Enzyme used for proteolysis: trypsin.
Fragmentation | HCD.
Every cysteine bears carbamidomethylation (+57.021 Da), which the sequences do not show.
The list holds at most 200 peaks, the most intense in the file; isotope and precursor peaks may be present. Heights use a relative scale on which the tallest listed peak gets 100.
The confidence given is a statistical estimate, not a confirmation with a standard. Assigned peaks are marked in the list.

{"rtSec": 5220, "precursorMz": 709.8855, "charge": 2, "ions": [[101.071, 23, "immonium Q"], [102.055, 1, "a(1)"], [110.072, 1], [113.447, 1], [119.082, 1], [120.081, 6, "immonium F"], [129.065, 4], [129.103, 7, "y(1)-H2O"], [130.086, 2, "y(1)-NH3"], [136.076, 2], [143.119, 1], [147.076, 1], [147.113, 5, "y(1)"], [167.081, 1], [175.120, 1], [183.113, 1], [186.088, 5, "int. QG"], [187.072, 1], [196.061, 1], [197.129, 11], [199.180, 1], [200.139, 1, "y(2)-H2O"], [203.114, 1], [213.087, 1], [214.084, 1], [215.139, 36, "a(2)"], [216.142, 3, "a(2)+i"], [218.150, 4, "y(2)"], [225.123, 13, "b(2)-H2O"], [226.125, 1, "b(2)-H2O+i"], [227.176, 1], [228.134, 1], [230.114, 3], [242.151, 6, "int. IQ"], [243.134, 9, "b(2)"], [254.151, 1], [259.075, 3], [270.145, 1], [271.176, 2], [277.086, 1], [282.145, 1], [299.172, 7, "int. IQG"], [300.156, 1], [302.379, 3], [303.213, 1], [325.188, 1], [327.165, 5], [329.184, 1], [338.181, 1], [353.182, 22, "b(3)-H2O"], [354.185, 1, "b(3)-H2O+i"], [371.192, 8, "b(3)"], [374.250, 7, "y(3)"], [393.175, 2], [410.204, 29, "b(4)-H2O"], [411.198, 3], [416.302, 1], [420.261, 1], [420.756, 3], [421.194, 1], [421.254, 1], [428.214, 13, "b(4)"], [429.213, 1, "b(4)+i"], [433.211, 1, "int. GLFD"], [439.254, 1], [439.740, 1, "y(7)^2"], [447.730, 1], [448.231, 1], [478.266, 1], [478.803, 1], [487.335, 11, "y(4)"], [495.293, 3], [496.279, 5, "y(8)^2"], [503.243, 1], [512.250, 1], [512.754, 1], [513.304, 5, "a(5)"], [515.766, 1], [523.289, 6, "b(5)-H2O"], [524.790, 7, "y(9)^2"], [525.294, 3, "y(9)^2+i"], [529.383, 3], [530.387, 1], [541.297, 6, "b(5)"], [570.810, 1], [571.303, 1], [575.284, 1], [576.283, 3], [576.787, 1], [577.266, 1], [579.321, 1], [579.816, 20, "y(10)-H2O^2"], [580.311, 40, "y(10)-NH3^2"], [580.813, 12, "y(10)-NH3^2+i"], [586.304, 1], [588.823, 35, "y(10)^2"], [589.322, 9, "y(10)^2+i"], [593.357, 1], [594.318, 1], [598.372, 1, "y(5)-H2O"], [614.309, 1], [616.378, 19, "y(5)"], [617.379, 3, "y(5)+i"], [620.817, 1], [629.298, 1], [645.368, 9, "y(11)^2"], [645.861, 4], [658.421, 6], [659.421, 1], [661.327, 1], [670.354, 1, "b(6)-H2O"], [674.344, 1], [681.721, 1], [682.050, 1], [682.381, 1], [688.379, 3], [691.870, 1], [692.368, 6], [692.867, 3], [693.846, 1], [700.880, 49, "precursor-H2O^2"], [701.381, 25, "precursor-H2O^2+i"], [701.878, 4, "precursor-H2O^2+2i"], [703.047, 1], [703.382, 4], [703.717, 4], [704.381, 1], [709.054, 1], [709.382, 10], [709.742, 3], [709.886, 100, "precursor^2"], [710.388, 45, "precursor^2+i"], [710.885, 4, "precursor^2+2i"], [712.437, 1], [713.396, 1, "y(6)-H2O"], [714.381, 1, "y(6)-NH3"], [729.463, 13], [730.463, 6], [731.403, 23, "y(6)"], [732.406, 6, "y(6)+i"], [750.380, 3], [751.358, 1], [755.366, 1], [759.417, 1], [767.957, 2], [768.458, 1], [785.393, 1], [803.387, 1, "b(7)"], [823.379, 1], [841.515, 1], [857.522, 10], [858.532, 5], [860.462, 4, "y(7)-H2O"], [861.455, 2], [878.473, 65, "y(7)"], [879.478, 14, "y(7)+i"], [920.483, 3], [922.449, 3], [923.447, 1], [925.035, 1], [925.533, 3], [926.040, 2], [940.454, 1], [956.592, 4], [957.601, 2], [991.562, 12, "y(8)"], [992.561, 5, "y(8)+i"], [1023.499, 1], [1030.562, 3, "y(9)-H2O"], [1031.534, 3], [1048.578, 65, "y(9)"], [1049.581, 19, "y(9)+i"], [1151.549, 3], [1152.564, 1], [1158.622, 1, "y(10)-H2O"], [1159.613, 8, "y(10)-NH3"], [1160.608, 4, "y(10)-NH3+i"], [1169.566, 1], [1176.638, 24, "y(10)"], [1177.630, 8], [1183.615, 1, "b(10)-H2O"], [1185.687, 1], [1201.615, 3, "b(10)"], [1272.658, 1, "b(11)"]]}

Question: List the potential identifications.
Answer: EIQGLFDELRAK
Chance of being right: 0.99

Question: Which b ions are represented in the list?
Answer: b2, b3, b4, b5, b7, b10 and b11.

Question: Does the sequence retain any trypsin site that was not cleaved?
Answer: 1 in total, after R10.

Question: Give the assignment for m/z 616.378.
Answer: The ion at m/z 616.378 is y(5), corresponding to the last 5 residues (ELRAK), charge 1+.